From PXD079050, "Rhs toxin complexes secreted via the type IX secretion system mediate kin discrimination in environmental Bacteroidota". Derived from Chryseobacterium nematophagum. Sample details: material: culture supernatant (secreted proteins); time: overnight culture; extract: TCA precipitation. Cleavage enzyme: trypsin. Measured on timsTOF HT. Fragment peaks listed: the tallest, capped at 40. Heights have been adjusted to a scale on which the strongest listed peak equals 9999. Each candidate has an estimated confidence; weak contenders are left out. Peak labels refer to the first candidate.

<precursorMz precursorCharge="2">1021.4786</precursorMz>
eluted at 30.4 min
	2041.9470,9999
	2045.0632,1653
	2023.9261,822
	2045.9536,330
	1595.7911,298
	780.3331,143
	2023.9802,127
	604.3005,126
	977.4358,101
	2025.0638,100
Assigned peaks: y9 (977.4358); y15 (1595.7911); b7 (780.3331); prec (2041.9470)
Matches:
- EGMEPVHTAIATGQGC[Carbamidomethyl]EVR (tentative, 60%)
- none of these (tentative, 40%)
Neutral mass: 2040.943 Da